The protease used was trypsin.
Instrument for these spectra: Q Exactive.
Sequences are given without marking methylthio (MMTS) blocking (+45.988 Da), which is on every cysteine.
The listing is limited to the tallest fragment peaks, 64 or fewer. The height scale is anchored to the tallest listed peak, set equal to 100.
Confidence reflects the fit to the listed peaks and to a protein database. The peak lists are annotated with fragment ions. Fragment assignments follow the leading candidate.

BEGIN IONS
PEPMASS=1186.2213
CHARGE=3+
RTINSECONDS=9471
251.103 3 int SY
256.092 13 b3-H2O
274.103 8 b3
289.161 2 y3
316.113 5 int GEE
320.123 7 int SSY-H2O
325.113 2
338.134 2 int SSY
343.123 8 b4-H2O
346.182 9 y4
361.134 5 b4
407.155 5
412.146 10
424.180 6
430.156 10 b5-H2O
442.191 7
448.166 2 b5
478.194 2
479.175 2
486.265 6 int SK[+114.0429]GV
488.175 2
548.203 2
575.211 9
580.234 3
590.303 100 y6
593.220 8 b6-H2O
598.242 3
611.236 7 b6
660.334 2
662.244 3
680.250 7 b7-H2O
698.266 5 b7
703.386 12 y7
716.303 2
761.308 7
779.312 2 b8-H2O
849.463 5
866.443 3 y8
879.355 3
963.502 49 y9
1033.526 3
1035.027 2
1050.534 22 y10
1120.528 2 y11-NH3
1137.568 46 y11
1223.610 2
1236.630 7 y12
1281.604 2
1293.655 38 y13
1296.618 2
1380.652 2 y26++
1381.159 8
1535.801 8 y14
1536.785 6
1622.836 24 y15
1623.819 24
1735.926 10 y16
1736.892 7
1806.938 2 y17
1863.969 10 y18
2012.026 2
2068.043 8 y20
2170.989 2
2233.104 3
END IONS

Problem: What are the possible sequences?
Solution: DSASSYSVGEEVDYGFGAISK[+114.0429]GVSSPYLPFGGGR
Conf.: good, 90%
Other contenders: none

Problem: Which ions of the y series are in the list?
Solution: y3, y4, y6, y7, y8, y9, y10, y11, y12, y13, y14, y15, y16, y17, y18, y20 and y26.

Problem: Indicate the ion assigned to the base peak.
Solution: The ion y6 accounts for m/z 590.303: the last 6 residues (PFGGGR), charge 1+.

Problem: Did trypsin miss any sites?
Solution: The peptide contains none.